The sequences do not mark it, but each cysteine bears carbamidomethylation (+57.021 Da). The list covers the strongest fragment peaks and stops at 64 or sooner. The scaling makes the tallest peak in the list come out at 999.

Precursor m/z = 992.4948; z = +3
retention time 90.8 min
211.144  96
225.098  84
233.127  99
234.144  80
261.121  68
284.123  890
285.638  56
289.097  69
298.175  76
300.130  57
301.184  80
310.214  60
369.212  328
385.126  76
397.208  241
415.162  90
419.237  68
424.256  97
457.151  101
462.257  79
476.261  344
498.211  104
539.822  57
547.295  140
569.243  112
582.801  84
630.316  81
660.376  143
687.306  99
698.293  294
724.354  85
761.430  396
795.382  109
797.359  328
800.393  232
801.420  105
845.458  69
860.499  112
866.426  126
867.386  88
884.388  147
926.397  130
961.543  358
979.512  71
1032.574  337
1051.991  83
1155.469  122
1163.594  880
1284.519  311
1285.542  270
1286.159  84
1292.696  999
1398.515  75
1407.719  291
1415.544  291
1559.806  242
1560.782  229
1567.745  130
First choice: IVECQGLPIVNGQCDPYATVTLAGPFR (firm, 99%)
Formula: C131H207N35O40S2
Monoisotopic mass: 2974.4681 Da
Intensity explained: 35%
Cleavages seen: 13 of 26
From protein: Ras GTPase-activating protein 3 (RASA3, Q14644)
Location: 151-177
Measured neutral mass: 2974.463 Da
Residues the ladder does not order: I1-G6, P8-Q13, P16-Y17, P25-R27
Peak assignments: 300.130: int. NGQ, 419.237: y3, 424.256: int. PIVN, 476.261: y4, 547.295: y5, 660.376: y6, 687.306: b6, 761.430: y7, 800.393: b7, 860.499: y8, 961.543: y9, 1032.574: y10, 1292.696: y12, 1407.719: y13, 1567.745: y14

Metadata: Sampled organism(s): Homo sapiens. Sample conditions: clinical group: rheumatoid arthritis; material: CD56+ NK cells; treatment: tocilizumab; time: 4 months; method: LC-MS/MS Q Exactive. The proteins underwent trypsin digestion. The fragments were produced by HCD.